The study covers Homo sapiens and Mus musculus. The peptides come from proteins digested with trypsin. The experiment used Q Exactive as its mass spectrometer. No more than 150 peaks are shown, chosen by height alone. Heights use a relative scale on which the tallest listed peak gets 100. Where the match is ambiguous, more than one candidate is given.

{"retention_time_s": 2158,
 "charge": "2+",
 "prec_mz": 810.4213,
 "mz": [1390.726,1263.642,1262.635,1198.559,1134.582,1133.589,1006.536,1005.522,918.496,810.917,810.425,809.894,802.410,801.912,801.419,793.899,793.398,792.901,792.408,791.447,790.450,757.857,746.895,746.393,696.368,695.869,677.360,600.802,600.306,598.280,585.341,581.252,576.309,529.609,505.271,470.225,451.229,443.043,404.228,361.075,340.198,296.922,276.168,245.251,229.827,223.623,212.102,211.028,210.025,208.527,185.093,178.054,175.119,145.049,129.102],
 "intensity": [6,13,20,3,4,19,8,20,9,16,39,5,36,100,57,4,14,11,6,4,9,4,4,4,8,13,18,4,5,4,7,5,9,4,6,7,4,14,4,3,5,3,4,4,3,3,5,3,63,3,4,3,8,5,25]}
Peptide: QTKEQSQLTATQTR (confident, 99%)
Modifications: none; Elemental formula: C65H114N22O26; Theoretical neutral mass: 1618.8275 Da; Explained intensity: 66%; Bonds covered: 13 of 13; Measured neutral mass: 1618.828 Da
Identified fragments: [(175.119, "y1"), (212.102, "b2-H2O"), (276.168, "y2"), (340.198, "b3-H2O"), (404.228, "y3"), (470.225, "b4-NH3"), (505.271, "y4"), (576.309, "y5"), (598.280, "b5-NH3"), (600.306, "b11-NH3²⁺"), (600.802, "b11-NH3²⁺ iso1"), (677.360, "y6"), (695.869, "y12²⁺"), (696.368, "y12²⁺ iso1"), (746.393, "y13²⁺"), (746.895, "y13²⁺ iso1"), (790.450, "y7"), (791.447, "y7 iso1"), (801.419, "prec-H2O²⁺"), (801.912, "prec-NH3²⁺"), (802.410, "prec-NH3²⁺ iso1"), (810.425, "prec²⁺"), (918.496, "y8"), (1005.522, "y9"), (1133.589, "y10"), (1262.635, "y11"), (1263.642, "y11 iso1"), (1390.726, "y12")]